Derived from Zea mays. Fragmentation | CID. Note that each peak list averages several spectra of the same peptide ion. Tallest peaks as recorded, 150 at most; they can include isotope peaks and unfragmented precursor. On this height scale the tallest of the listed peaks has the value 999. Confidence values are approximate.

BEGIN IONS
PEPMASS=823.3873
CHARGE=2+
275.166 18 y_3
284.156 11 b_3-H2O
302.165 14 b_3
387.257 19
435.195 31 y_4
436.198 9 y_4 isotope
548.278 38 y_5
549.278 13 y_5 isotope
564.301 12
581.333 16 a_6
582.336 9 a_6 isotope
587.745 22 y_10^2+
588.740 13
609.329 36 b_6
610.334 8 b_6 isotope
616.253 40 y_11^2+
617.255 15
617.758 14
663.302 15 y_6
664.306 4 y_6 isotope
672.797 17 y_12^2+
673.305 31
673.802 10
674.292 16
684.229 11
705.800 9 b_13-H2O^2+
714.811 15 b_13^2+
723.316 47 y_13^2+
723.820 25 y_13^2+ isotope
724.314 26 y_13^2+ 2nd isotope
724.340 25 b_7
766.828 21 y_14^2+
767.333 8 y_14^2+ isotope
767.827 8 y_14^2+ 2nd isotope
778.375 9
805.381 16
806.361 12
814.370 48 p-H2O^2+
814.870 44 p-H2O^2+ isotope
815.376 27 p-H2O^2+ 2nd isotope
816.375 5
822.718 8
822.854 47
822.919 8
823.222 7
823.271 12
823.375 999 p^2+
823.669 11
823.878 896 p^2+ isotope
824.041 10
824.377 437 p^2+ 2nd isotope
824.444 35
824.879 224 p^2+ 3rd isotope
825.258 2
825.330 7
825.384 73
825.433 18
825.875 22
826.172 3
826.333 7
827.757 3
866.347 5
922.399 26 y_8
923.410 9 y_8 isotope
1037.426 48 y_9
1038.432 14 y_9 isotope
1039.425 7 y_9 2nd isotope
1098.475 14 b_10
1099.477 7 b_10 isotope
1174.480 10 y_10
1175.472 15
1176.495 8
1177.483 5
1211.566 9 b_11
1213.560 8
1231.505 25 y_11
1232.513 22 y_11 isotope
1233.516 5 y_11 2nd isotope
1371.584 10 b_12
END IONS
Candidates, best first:
1) LSTIGHDVC[+57.0215]DLC[+57.0215]GAK: 99%
PTMs: carbamidomethylation on C9 and carbamidomethylation on C12
Elemental formula: C67H112N20O24S2
Calculated monoisotopic mass: 1644.7600 Da
Backbone bonds with an ion: 12 of 14
Order not fixed by the main ion series: V8-C9, A14-K15